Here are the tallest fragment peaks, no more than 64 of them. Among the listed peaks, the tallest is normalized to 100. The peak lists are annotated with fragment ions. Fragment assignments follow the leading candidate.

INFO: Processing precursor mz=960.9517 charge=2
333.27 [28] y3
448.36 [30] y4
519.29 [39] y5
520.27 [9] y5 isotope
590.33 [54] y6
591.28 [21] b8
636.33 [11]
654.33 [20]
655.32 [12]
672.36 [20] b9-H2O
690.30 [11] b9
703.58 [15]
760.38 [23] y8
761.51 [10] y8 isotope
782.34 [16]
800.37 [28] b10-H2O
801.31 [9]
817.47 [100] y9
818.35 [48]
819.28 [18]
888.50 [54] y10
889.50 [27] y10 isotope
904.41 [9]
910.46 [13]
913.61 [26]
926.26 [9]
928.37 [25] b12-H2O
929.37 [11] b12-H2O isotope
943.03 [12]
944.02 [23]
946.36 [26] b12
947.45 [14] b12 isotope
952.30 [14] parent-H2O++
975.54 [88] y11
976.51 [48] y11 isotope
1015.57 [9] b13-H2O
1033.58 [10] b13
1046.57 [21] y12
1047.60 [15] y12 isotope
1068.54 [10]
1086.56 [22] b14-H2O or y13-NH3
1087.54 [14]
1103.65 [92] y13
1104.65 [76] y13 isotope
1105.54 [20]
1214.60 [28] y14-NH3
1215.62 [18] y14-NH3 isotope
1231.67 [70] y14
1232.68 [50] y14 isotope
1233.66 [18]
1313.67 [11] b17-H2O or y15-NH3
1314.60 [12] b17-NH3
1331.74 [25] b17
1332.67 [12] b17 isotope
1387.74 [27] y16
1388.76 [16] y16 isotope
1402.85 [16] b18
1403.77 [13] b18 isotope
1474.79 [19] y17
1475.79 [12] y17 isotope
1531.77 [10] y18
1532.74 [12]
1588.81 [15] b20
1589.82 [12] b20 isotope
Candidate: AGSSSGSGVQGASAGGLAADASR (confidence 99%)
Elemental formula: C74H125N27O33; Calculated monoisotopic mass: 1919.8933 Da; Precursor error: -2.3 ppm; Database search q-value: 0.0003; Protein: Filaggrin (Flg, P11088)

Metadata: The sample analysed here came from Mus musculus. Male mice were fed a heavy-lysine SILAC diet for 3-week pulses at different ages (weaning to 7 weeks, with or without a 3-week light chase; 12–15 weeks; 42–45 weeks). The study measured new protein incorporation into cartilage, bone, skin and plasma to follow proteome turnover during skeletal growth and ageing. Proteins were digested with trypsin. For these spectra the fragmentation method was CID. MS2 resolution: low (0.5 m/z tolerance).